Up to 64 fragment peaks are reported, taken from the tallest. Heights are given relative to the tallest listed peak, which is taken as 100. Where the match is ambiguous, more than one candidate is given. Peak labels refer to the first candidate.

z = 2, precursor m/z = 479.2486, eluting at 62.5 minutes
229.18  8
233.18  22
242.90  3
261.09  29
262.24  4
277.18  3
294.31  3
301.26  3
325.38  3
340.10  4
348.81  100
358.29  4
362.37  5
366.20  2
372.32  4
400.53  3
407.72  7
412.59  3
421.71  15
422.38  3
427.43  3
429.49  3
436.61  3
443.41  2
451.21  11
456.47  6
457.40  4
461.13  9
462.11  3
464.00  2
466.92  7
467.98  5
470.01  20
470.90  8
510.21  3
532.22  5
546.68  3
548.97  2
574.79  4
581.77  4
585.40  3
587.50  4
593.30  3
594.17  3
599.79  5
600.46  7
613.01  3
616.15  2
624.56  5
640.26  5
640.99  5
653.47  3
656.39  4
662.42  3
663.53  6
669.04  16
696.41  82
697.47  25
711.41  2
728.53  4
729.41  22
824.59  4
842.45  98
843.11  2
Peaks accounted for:
y7 842.45
b6 729.41
y7²⁺ or b7²⁺ 421.71
y2 229.18
y6 728.53
Top candidate: DNKEIELP 85% or NDKEIELP 15%
Error: +1.2 ppm | Explained intensity: 23% | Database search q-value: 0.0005 | Protein: Uncharacterized protein (NWMN_1497, A0A0H3K8F9)

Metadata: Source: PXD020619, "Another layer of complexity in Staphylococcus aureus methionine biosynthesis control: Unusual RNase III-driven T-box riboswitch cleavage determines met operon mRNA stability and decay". The sample comes from Staphylococcus aureus subsp. aureus str. Newman. Recorded for this sample: strain: Newman; material: cells; medium: chemically defined medium without methionine; treatment: methionine addition after methionine deprivation; dose: 10 mM methionine; time: 60 min after methionine addition; method: Orbitrap Elite, label-free. Protease for the digest: trypsin. Frag. method: CID. Fragments were measured at unit resolution, so match them within 0.5 m/z.